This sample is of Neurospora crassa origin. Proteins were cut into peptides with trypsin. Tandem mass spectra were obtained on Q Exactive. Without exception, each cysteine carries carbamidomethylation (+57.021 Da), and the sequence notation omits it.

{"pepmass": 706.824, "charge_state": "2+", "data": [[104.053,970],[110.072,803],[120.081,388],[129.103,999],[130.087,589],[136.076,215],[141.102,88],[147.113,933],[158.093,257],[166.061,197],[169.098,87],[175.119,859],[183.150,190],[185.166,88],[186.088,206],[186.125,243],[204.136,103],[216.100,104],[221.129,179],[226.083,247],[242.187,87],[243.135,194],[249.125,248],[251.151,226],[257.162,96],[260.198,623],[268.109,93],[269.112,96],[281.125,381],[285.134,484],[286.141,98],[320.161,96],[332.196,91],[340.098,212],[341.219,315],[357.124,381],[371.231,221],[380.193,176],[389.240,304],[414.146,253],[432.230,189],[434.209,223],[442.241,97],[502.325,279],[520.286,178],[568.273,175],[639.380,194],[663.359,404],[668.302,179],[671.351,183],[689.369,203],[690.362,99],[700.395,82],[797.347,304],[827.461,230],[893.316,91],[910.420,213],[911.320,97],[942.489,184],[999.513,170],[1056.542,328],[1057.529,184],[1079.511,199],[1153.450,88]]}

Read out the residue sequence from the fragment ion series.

A neutral mass of 1411.633 Da follows from the precursor at m/z 706.824 with charge 2+.

The y-ion series, read from the C-terminus, with a start of 19.018 (water plus a proton):
y1 147.113: +128.095 = K
y2 260.198: +113.085 = L/I
y3 389.240: +129.042 = E
y4 502.325: +113.085 = L/I
y5 639.380: +137.055 = H
y7 827.461: +188.081 = a gap that may be G + M, or S + T (this step gives no order)
y8 942.489: +115.028 = D
y9 999.513: +57.024 = G
y10 1056.542: +57.029 = G
Step from the last y ion to MH+: 356.10 = an unread stretch

b series, N-terminal residue first, counted from a proton (1.007):
b? 226.083: +225.076 = an unread stretch
b? 357.124: +131.041 = M
b? 414.146: +57.022 = G
b? 911.320: +497.174 = an unread stretch
b? 1153.450: +242.130 = a gap that may be E + L/I, or K + N (this step gives no order)
Interval from the last b ion to the full peptide (MH+ less H2O): 241.18 = a gap that may be K + L/I (this step gives no order)

Partial sequence: [225.076]MGGD[188.081]HLELK. L = Leu or Ile.

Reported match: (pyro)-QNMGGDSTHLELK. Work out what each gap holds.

225.076: (pyro)-QN, 225.075 by calculation
188.081: ST, 188.080 by calculation
The peptide's calculated mass is 1411.640 Da.

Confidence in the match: high, 99%
Peak identities:
- 104.053: imm M
- 110.072: imm H
- 129.103: y1-H2O
- 130.087: y1-NH3
- 147.113: y1
- 226.083: b2
- 242.187: y2-H2O
- 243.135: internal LE
- 251.151: internal HL
- 260.198: y2
- 340.098: b3-NH3
- 357.124: b3
- 371.231: y3-H2O
- 380.193: internal HLE
- 389.240: y3
- 414.146: b4
- 502.325: y4
- 639.380: y5
- 827.461: y7
- 893.316: b9-H2O
- 911.320: b9
- 942.489: y8
- 999.513: y9
- 1056.542: y10
- 1153.450: b11